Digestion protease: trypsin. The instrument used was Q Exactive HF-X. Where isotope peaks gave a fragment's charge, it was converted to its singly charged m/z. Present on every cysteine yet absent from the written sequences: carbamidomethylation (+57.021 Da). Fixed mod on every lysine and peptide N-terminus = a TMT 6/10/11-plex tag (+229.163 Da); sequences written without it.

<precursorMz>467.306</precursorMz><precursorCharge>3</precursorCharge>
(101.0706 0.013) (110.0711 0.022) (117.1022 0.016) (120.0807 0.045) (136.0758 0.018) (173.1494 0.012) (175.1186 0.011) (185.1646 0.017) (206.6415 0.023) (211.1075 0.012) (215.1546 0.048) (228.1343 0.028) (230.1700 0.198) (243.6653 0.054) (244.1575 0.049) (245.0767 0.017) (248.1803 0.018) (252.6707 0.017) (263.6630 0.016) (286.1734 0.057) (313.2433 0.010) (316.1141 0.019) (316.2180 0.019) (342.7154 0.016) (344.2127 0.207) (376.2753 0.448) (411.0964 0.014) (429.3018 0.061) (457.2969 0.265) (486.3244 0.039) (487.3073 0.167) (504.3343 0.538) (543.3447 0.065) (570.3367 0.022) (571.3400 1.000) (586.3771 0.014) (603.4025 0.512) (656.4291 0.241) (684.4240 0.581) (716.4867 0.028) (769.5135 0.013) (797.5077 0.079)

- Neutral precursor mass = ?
  The m/z less the proton mass (1.00728), all multiplied by 3, is 1398.896 Da.

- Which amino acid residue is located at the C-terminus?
  Lysine (K)

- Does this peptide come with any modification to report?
  No.

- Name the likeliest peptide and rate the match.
  NINLIVQK
Assignment confidence: 99%
Other possibilities: none found

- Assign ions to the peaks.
  376.2753 is y(1) | 504.3343 is y(2) | 252.6707 is y(2)++ | 603.4025 is y(3) | 716.4867 is y(4) | 344.2127 is b(1) | 457.2969 is b(2) | 571.3400 is b(3) | 684.4240 is b(4) | 797.5077 is b(5) | 486.3244 is y(2)-H2O | 487.3073 is y(2)-NH3 | 244.1575 is y(2)-NH3++ | 586.3771 is y(3)-NH3 | 316.2180 is a(1) | 429.3018 is a(2) | 543.3447 is a(3) | 656.4291 is a(4) | 769.5135 is a(5) | 228.1343 is internal-IN | 101.0706 is immonium Q | 230.1700 is cleaved tag

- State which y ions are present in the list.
  y1, y2, y3 and y4.

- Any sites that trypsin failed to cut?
  The peptide contains none.